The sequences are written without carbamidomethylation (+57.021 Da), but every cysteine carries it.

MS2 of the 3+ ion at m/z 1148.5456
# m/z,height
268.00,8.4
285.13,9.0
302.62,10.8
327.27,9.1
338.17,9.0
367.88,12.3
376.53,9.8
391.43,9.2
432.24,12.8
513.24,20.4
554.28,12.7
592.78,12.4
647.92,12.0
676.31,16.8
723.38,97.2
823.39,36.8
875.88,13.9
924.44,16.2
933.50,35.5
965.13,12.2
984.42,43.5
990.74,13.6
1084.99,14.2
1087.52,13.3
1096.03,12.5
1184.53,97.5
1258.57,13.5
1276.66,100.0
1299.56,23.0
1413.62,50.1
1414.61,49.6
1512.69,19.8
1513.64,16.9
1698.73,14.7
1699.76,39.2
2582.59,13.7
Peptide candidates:
* HFLDPLPLSQQPGDSLGEVNDPYTFEDGDIK	0.90
Mods: none | Theoretical neutral mass: 3442.6205 Da | Precursor mass error: -1.6 ppm | Backbone bonds with an ion: 14 of 30 | Protein: Mediator of RNA polymerase II transcription subunit 13-like (MED13L, Q71F56) | Position in protein: 694-724 | Organism: Homo sapiens
Peak labels:
mz,ion
1276.66,b11
1184.53,y10
723.38,b6
1413.62,y12
823.39,y7
933.50,b8
1299.56,y11
513.24,b4
1512.69,y13
676.31,y6
924.44,y8
1698.73,y15
432.24,y4
592.78,y10 2+
285.13,b2

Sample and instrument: The sample under study is from Homo sapiens. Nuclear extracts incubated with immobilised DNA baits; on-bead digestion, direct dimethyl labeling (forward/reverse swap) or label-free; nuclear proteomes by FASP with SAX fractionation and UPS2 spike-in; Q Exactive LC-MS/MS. The sample: strain: K562; treatment: none (nuclear proteome); extract: nuclear extract, FASP digest; method: label-free, UPS2 spike-in. Fragmentation mode: HCD.